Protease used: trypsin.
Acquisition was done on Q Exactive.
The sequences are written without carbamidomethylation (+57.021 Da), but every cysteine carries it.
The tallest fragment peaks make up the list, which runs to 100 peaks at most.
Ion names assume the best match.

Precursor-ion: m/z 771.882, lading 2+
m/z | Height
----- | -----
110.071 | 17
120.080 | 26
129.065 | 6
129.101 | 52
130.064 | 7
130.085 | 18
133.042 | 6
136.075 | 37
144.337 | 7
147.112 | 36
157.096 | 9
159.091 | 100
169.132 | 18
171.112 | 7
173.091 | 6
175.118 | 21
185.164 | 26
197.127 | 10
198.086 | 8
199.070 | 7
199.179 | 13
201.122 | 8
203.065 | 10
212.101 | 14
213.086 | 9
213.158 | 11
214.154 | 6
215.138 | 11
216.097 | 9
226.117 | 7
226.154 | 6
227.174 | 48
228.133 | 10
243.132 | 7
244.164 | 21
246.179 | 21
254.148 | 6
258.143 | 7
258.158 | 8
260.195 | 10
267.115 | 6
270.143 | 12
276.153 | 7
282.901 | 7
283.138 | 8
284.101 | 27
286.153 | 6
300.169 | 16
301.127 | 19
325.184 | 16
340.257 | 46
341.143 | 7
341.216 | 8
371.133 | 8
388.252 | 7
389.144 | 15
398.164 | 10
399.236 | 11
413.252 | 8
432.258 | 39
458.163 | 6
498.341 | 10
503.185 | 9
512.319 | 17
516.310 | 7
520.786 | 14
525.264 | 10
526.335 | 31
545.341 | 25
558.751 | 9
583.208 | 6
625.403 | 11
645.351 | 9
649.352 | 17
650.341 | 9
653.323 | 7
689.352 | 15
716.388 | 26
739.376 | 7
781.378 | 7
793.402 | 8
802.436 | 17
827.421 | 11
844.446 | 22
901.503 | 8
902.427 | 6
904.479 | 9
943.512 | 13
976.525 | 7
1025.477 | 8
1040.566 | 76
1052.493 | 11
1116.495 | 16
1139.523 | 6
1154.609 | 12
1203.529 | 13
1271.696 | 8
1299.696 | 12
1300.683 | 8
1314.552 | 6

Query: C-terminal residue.
Lysine (K)

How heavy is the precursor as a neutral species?
From (m/z − 1.00728) × 2 we get 1541.749 Da.

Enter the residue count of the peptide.
The peptide is 13 residues long.

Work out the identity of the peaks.
y(1) = 147.112, y(2) = 260.195, y(3) = 388.252, y(4) = 516.310, y(5) = 645.351, y(6) = 716.388, y(7) = 844.446, y(8) = 943.512, y(9) = 1040.566, y(9)^2 = 520.786, y(10) = 1154.609, b(2) = 203.065, b(3) = 389.144, b(4) = 503.185, y(1)-H2O = 129.101, y(1)-NH3 = 130.085, y(7)-NH3 = 827.421, b(3)-H2O = 371.133, b(5)-NH3 = 583.208, internal-PVQ = 325.184, internal-PVQAE = 525.264, internal-PVQAEQ = 653.323, imm. W = 159.091

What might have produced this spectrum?
SDWNPVQAEQQLK, firm, 99%

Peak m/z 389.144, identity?
m/z 389.144 corresponds to b(3), i.e. the first 3 residues (SDW), charge 1+.

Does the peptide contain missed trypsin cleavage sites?
None present.